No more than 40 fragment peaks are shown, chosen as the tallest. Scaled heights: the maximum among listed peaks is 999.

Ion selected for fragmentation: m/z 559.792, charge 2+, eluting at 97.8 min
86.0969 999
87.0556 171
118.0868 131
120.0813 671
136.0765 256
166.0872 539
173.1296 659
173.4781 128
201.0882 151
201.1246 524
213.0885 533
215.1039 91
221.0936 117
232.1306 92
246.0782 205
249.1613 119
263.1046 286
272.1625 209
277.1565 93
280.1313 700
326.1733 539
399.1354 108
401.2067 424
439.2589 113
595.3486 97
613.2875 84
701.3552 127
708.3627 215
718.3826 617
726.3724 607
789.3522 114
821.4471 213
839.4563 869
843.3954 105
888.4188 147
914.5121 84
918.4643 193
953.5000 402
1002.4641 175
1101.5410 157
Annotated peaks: 166.0872 (y1 +F); 280.1313 (y2 +N); 718.3826 (y6); 918.4643 (y8 +AE); 201.1246 (b2 +SL); 272.1625 (b3 +A); 401.2067 (b4 +E); 613.2875 (b6 +PD); 726.3724 (b7 +L); 839.4563 (b8 +I); 953.5000 (b9 +N); 263.1046 (y2-NH3); 701.3552 (y6-NH3); 708.3627 (b7-H2O); 821.4471 (b8-H2O); 173.1296 (a2); 201.0882 (int AE); 213.0885 (int PD); 326.1733 (int PDL); 439.2589 (int PDLI); 86.0969 (L/I immonium); 87.0556 (N immonium); 120.0813 (F immonium)
Top candidate: SLAEPDLINF
Probability correct: 99%
Modifications: none; Formula: C51H79N11O17; Calculated mass: 1117.5655 Da; Intensity explained: 82%; Bonds covered: 7 of 9; Protein: DENN domain-containing protein 4C (DENND4C, Q5VZ89); Protein positions: 1576-1585; Species: Homo sapiens; Neutral mass: 1117.569 Da; Order not shown by the fragments: S1-L2, P5-D6

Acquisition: The biological source of the sample is Homo sapiens. Conditions of this sample: run type: fraction series; strain: SK-N-MC expressing HLA-A*02:01; material: cells; health: Ewing sarcoma; treatment: untreated; extract: HLA class I peptides (bb7.2 immunoprecipitation); fraction: 1. These are peptides measured without any protease digest. Measurements were performed with Orbitrap Fusion as the instrument.